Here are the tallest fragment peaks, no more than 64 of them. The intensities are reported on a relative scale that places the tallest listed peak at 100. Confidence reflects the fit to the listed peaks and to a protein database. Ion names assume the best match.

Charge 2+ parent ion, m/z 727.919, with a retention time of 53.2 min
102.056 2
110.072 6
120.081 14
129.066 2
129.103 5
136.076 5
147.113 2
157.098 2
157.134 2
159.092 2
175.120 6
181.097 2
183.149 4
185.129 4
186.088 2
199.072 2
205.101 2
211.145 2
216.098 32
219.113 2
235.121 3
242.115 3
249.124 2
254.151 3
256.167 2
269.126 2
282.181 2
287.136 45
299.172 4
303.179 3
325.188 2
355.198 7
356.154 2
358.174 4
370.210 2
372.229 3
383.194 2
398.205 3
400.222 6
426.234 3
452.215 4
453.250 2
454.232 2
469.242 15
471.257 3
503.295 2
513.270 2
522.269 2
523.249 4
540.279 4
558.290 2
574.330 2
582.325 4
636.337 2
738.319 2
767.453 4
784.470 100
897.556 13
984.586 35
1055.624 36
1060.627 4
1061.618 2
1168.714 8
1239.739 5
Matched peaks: y1 +R 175.12 | y3 +GA 303.18 | y5 +SI 503.30 | y6 +A 574.33 | y8 +PL 784.47 | y9 +I 897.56 | y10 +S 984.59 | y11 +A 1055.62 | y12 +L 1168.71 | y13 +A 1239.74 | b2 +TN 216.10 | b3 +A 287.14 | b4 +L 400.22 | b5 +A 471.26 | b6 +S 558.29 | b2-NH3 199.07 | b3-H2O 269.13 | b4-NH3 383.19 | b5-H2O 453.25 | b5-NH3 454.23 | b6-H2O 540.28 | int(GA) 129.07 | int(AL-CO) 157.13 | int(IP-CO) 183.15 | int(AL) 185.13 | int(NA) 186.09 | int(IP) 211.15 | int(ALA) 256.17 | int(PLA) 282.18 | int(NAL) 299.17 | int(NALA) 370.21
Candidates:
- TNALASIPLASIGAR (99%)
Elemental formula: C63H111N19O20
Share of listed intensity explained: 73%
Neutral mass: 1453.823 Da
Residues whose order the peaks leave open: T1-N2, P8-L9, S11-I12, G13-A14

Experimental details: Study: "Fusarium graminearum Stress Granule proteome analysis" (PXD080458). In terms of species, the sample is from Fusarium graminearum. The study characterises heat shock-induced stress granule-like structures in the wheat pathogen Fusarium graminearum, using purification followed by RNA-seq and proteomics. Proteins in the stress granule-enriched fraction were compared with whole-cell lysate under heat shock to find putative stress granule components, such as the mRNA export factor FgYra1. Sample details: extract: stress granule-enriched fraction. Digestion: trypsin. For these measurements the instrument was Q Exactive.